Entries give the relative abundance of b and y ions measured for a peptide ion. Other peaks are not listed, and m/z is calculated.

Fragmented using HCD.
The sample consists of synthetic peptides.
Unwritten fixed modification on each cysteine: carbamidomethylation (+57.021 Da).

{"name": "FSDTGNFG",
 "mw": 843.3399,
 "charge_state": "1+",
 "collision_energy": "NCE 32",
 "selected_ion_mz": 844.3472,
 "ms2": [[622.247, 100, "b6"], [350.135, 92, "b3"], [223.108, 83, "y2"], [235.108, 83, "b2"], [451.182, 77, "b4"], [508.204, 61, "b5"], [769.315, 56, "b7"], [337.151, 44, "y3"], [610.247, 20, "y6"], [495.220, 15, "y5"]]}

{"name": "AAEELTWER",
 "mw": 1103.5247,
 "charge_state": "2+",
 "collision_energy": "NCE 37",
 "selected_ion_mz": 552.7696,
 "ms2": [[591.289, 100, "y4"], [143.081, 78, "b2"], [704.373, 70, "y5"], [175.119, 54, "y1"], [833.415, 54, "y6"], [490.241, 53, "y3"], [962.458, 38, "y7"], [304.162, 25, "y2"], [272.124, 21, "b3"], [401.167, 8, "b4"], [1033.495, 6, "y8"], [296.148, 3, "y4^2+"]]}

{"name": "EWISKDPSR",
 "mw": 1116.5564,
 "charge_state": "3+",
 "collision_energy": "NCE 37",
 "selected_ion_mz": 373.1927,
 "ms2": [[359.204, 100, "y3"], [175.119, 26, "y1"], [474.231, 17, "y4"], [689.358, 10, "y6"], [262.151, 7, "y2"], [345.182, 4, "y6^2+"], [301.666, 3, "y5^2+"], [602.326, 3, "y5"], [180.106, 2, "y3^2+"]]}

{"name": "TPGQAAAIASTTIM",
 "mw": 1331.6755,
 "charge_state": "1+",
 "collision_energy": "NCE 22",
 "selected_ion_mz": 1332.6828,
 "ms2": [[1183.632, 100, "b13"], [710.383, 86, "b8"], [781.420, 60, "b9"], [1070.548, 43, "b12"], [597.299, 29, "b7"], [969.500, 28, "b11"], [868.452, 27, "b10"], [1134.582, 14, "y12"], [526.262, 7, "b6"], [949.502, 6, "y10"], [455.225, 5, "b5"], [736.391, 5, "y7"], [807.428, 5, "y8"], [878.465, 3, "y9"]]}

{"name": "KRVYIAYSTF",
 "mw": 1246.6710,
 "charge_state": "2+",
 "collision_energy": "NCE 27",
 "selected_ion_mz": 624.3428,
 "ms2": [[894.520, 100, "b7"], [267.134, 80, "y2"], [981.552, 59, "b8"], [731.456, 48, "b6"], [166.086, 46, "y1"], [660.419, 24, "b5"], [541.803, 22, "b9^2+"], [491.279, 15, "b8^2+"], [1082.599, 15, "b9"], [354.166, 14, "y3"], [447.763, 13, "b7^2+"], [547.335, 7, "b4"], [517.229, 5, "y4"], [285.203, 3, "b2"], [366.232, 3, "b6^2+"], [588.266, 2, "y5"]]}

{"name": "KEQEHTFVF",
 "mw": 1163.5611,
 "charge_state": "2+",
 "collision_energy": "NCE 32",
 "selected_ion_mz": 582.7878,
 "ms2": [[377.180, 100, "b6^2+"], [450.714, 89, "b7^2+"], [500.248, 46, "b8^2+"], [265.155, 45, "y2"], [900.421, 44, "b7"], [166.086, 43, "y1"], [753.353, 37, "b6"], [652.305, 32, "b5"], [326.656, 25, "b5^2+"], [999.489, 14, "b8"], [515.246, 8, "b4"], [1036.473, 6, "y8"], [650.330, 5, "y5"], [258.145, 4, "b2"], [907.431, 3, "y7"], [386.203, 2, "b3"]]}

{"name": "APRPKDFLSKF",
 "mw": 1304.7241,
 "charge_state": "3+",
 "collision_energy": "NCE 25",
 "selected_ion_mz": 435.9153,
 "ms2": [[166.086, 100, "y1"], [333.190, 88, "b6^2+"], [570.830, 86, "b10^2+"], [617.851, 86, "y10^2+"], [381.213, 59, "y3"], [494.297, 55, "y4"], [406.724, 54, "b7^2+"], [550.346, 42, "b5"], [641.366, 30, "y5"], [463.266, 24, "b8^2+"], [294.181, 22, "y2"], [275.677, 21, "b5^2+"], [506.782, 21, "b9^2+"], [665.373, 21, "b6"], [569.324, 20, "y9^2+"], [325.198, 17, "b3"], [321.186, 16, "y5^2+"], [756.393, 14, "y6"], [925.525, 9, "b8"], [491.274, 7, "y8^2+"], [1012.557, 7, "b9"], [378.700, 5, "y6^2+"], [169.097, 4, "b2"], [812.441, 4, "b7"], [422.251, 3, "b4"], [247.652, 1, "y4^2+"]]}

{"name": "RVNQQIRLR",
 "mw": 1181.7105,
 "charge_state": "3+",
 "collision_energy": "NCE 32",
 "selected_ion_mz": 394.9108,
 "ms2": [[175.119, 100, "y1"], [513.812, 84, "y8^2+"], [370.220, 63, "b3"], [288.203, 51, "y2"], [464.278, 43, "y7^2+"], [498.278, 39, "b4"], [448.265, 33, "b7^2+"], [256.177, 27, "b2"], [626.337, 22, "b5"], [249.643, 21, "b4^2+"], [739.421, 10, "b6"], [407.256, 6, "y6^2+"], [444.304, 6, "y3"], [343.227, 5, "y5^2+"]]}

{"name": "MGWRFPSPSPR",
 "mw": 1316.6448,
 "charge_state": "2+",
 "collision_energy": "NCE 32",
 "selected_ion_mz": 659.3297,
 "ms2": [[640.341, 100, "y6"], [787.410, 60, "y7"], [175.119, 40, "y1"], [531.250, 40, "b4"], [862.403, 20, "b7"], [1046.488, 20, "b9"]]}

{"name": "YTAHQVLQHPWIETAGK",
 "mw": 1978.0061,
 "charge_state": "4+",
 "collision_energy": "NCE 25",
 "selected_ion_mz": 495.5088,
 "ms2": [[605.988, 100, "y16^3+"], [451.243, 48, "y8^2+"], [572.306, 43, "y15^3+"], [548.627, 17, "y14^3+"], [147.113, 15, "y1"], [376.219, 11, "y4"], [901.478, 11, "y8"], [539.775, 9, "b9^2+"], [618.346, 9, "y6"], [640.343, 9, "y11^2+"], [265.118, 8, "b2"], [689.878, 8, "y12^2+"], [753.907, 7, "y13^2+"], [941.484, 7, "b8"], [204.134, 5, "y2"], [301.140, 5, "b5^2+"], [505.262, 5, "y5"], [519.772, 5, "y9^2+"], [471.246, 4, "b8^2+"], [681.341, 4, "b11^2+"], [700.341, 4, "b6"], [737.883, 4, "b12^2+"], [1038.537, 4, "y9"], [275.171, 3, "y3"], [583.801, 3, "y10^2+"], [804.425, 3, "y7"]]}

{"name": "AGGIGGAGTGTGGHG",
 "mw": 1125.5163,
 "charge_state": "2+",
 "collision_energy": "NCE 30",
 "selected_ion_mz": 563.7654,
 "ms2": [[828.359, 100, "y11"], [643.279, 28, "y8"], [771.338, 27, "y10"], [186.087, 15, "b3"], [714.317, 13, "y9"], [299.171, 12, "b4"], [485.210, 10, "y6"], [586.258, 7, "y7"], [327.141, 6, "y4"], [471.225, 5, "y12^2+"], [356.193, 4, "b5"], [428.189, 4, "y5"], [129.066, 3, "b2"], [213.098, 3, "y2"], [413.214, 3, "b6"], [414.683, 3, "y11^2+"], [499.736, 3, "y13^2+"], [270.120, 2, "y3"], [484.251, 2, "b7"], [941.444, 2, "y12"], [528.247, 1, "y14^2+"], [998.465, 1, "y13"]]}